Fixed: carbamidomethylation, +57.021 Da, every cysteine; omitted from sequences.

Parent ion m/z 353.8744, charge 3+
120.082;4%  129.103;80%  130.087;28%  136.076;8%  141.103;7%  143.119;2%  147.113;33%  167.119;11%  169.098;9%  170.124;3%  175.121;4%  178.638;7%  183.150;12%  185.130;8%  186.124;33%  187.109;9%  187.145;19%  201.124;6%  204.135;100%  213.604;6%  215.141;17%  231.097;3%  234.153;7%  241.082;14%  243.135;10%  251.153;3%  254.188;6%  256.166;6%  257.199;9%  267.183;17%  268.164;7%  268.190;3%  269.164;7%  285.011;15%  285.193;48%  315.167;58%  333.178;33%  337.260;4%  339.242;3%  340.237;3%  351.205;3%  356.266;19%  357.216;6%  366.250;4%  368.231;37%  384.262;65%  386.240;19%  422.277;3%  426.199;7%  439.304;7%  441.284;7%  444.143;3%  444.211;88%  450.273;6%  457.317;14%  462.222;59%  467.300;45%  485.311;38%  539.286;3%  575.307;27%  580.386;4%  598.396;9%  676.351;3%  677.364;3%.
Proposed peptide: KGVVTLEEGK (confident)
Modifications: none; Mass error: +4.0 ppm; Cleavages seen: 8 of 9
Explained peaks: 129.103 y1-H2O; 130.087 y1-NH3; 147.113 y1; 169.098 b2-NH3; 186.124 b2; 187.109 y2-NH3; 187.145 TL-CO internal; 201.124 VT internal; 204.135 y2; 215.141 TL internal; 234.153 b5-H2O(2+); 243.135 LE internal; 256.166 GVV internal; 257.199 a3; 267.183 b3-H2O; 268.164 b3-NH3; 285.193 b3; 315.167 y3-H2O; 333.178 y3; 356.266 a4; 357.216 GVVT internal; 366.250 b4-H2O; 384.262 b4; 444.211 y4-H2O; 457.317 a5; 462.222 y4; 467.300 b5-H2O; 485.311 b5; 575.307 y5; 580.386 b6-H2O; 598.396 b6; 676.351 y6

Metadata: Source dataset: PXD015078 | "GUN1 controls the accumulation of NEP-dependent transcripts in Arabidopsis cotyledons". The specimen is from Arabidopsis thaliana. Experimental condition: strain: Col-0; genotype: wild type; material: seedlings (cotyledons); treatment: lincomycin; time: 6 days after sowing; extract: soluble protein fraction. The proteins had been digested by trypsin. Mass spectrometer: Q Exactive.